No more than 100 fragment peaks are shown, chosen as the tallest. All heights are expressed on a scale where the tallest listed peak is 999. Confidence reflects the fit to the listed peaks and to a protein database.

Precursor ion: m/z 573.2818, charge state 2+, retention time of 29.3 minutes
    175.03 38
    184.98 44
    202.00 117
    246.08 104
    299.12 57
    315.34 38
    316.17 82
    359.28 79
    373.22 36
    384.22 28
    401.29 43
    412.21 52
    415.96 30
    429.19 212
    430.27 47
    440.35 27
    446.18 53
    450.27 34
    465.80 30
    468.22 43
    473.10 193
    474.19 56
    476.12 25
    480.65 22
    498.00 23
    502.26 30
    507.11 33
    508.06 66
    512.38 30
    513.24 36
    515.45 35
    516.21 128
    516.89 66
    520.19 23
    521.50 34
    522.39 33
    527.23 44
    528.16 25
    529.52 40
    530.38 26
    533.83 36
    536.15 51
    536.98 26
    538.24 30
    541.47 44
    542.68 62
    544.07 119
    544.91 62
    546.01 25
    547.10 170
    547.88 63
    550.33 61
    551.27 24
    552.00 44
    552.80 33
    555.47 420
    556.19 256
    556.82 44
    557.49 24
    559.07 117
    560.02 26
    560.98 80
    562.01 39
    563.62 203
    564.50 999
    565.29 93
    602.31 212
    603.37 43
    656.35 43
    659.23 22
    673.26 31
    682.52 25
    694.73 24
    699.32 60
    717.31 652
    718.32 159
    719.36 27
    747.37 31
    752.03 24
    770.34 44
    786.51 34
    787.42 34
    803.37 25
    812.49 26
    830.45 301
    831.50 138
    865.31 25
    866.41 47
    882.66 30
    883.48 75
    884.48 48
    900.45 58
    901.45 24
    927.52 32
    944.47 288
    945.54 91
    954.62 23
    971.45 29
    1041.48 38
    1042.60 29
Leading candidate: NSNLDENIAR
Posterior probability: 99%
Modifications: none
Elemental formula: C45H76N16O19
Precursor mass error: +1.6 ppm
Order taken from the database: N1-S2
Peak assignments: 564.50 = precursor-H2O²⁺ | 717.31 = y6 | 830.45 = y7 | 944.47 = y8 | 429.19 = b4 | 602.31 = y5 | 473.10 = y4 or y8²⁺ | 718.32 = y6 isotope | 831.50 = y7 isotope | 516.21 = y9²⁺ or a5 | 544.07 = b5 | 202.00 = b2 | 246.08 = y2 | 945.54 = y8 isotope | 316.17 = b3 | 699.32 = y6-H2O | 900.45 = b8 | 299.12 = b3-NH3 | 412.21 = b4-NH3 | 430.27 = b4 isotope | 527.23 = b5-NH3 | 184.98 = b2-NH3 | 770.34 = b7-NH3 | 603.37 = y5 isotope | 401.29 = a4 | 175.03 = y1 | 787.42 = b7 | 673.26 = b6 | 971.45 = b9 | 812.49 = y7-H2O | 901.45 = b8 isotope

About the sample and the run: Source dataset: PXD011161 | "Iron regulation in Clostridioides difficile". The sample originates from Clostridioides difficile 050-P50-2011. Conditions of this sample: material: cells (cytoplasmic proteome); genotype: wild type; treatment: low iron; dose: 0.2 µM iron; time: exponential growth phase; medium: Clostridium difficile minimal medium (CDMM). Digested with trypsin. MS2 spectra: CID, acquired on LTQ Orbitrap Elite. The fragment scans are low resolution (about ±0.5 m/z).